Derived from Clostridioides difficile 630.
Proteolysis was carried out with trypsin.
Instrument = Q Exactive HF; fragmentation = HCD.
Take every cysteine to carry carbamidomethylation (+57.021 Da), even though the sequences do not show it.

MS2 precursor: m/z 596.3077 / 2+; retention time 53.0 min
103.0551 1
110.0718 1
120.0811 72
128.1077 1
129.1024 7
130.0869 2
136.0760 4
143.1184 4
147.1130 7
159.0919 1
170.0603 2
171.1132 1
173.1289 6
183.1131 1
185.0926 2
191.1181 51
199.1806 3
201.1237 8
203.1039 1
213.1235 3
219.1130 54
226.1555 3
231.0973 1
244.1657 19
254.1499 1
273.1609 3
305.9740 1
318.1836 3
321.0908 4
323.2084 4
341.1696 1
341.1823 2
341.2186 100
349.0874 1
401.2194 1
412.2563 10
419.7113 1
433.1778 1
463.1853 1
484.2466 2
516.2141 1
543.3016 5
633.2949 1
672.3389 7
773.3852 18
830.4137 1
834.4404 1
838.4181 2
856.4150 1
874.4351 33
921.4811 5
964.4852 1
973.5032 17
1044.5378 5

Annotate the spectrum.
mz,ion
120.0811,Imm-F
129.1024,y1-18
130.0869,y1-17
143.1184,int(AV-28)
147.1130,y1
171.1132,int(AV)
173.1289,int(VT-28)
183.1131,int(VT-18)
185.0926,int(TT-18)
191.1181,a2
201.1237,int(VT)
203.1039,int(TT)
219.1130,b2
226.1555,y2-18
231.0973,int(TE)
244.1657,y2
318.1836,b3
323.2084,y3-18
341.2186,y3
401.2194,b4-18
412.2563,y4
433.1778,int(TEMA)
463.1853,int(TTEM)
543.3016,y5
672.3389,y6
773.3852,y7
874.4351,y8
973.5032,y9
1044.5378,y10

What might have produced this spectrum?
1. FAVTTEMAPPK | very high, 99%

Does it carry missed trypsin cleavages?
No, none.

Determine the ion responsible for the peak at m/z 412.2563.
At m/z 412.2563 the ion is y4, which denotes the last 4 residues (APPK), charge 1+.

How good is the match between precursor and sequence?
Taking 596.3075 as the calculated m/z, the error equals +0.3 ppm.

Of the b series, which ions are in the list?
b2 and b3.